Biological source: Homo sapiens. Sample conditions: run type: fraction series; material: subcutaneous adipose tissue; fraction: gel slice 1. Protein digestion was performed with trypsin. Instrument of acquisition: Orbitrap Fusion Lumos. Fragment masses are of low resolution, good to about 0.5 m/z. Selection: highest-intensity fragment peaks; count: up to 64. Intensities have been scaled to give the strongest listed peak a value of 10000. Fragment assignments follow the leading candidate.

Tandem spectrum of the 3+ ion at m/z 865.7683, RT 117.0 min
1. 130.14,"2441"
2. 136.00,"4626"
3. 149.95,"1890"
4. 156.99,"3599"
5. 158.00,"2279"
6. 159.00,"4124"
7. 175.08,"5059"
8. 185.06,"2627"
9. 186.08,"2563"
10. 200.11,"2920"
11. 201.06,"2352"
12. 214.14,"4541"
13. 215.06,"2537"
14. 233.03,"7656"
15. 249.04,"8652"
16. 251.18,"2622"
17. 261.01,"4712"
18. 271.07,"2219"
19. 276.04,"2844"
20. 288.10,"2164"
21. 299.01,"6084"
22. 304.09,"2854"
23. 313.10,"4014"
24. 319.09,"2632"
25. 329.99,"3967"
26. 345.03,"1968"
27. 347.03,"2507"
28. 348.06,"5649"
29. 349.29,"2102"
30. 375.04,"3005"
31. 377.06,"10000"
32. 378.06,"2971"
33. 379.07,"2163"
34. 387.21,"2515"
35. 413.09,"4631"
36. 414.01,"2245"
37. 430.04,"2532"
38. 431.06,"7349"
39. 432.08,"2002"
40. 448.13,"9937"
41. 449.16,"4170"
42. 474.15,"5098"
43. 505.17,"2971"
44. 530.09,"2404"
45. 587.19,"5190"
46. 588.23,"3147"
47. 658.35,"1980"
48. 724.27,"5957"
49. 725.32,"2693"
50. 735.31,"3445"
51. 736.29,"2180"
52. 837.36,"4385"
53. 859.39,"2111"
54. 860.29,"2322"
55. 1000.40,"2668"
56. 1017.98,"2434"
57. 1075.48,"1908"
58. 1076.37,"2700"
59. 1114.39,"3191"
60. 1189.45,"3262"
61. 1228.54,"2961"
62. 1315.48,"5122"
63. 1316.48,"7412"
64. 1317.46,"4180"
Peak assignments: y1 = 175.08 | y2 = 288.10 | y3 = 387.21 | y4 = 474.15 | y5 = 587.19 | y6 = 724.27 | y7 = 837.36 | y8 = 1000.40 | y9 = 1114.39 | y10 = 1228.54 | y11 = 1315.48 | y18²⁺ = 1017.98 | b2 = 249.04 | b3 = 377.06 | b4 = 448.13 | b9²⁺ = 505.17 | y1-H2O = 156.99 | y2-NH3 = 271.07 | b4-H2O = 430.04 | y11²⁺ or b6 = 658.35 | Y immonium = 136.00 | b3+i = 378.06 | b4+i = 449.16 | y6+i = 725.32
Plausible peptides:
1. TM[+15.9949]QALPYSTVGN[+0.9840]SNNYLHLSVLR: 0.20
2. TM[+15.9949]Q[+0.9840]ALPYSTVGNSNNYLHLSVLR: 0.05
3. TM[+15.9949]QALPYSTVGNSN[+0.9840]NYLHLSVLR: 0.05
4. none of these: 0.70